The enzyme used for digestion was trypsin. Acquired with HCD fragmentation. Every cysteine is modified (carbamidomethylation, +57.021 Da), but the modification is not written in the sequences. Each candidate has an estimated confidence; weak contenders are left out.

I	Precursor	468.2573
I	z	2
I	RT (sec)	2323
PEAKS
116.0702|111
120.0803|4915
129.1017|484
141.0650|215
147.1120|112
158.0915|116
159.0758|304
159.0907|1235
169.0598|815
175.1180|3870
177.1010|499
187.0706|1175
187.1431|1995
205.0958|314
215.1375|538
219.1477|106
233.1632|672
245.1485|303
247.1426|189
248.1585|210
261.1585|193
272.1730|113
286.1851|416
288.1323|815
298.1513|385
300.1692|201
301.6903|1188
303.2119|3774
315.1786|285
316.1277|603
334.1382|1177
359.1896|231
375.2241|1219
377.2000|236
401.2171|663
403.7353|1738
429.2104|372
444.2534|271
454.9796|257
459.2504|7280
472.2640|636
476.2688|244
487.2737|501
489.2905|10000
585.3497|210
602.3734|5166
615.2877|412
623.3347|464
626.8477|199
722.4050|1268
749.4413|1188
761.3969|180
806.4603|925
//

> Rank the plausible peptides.
1) EGFLWKR (confidence 0.99)

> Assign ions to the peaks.
489.29 [y3]; 459.25 [precursor-H2O²⁺]; 602.37 [y4]; 120.08 [Imm-F]; 175.12 [y1]; 303.21 [y2]; 403.74 [y6²⁺]; 159.09 [Imm-W]; 375.22 [y5²⁺]; 301.69 [y4²⁺]; 749.44 [y5]; 334.14 [b3]; 187.07 [b2]; 806.46 [y6]; 169.06 [b2-H2O]; 233.16 [internal FL-CO]; 472.26 [y3-NH3]; 316.13 [b3-H2O]; 177.10 [internal GF-CO]; 286.19 [y2-NH3]; 615.29 [b5-H2O]; 429.21 [b4-H2O]; 205.10 [internal GF]; 159.08 [a2]; 315.18 [internal WK]; 585.35 [y4-NH3]; 300.17 [internal LW]; 261.16 [internal FL]; 761.40 [b6]; 158.09 [y1-NH3]; 272.17 [internal LW-CO]

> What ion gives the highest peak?
What appears at m/z 489.2905 is y3, namely the last 3 residues (WKR), charge 1+.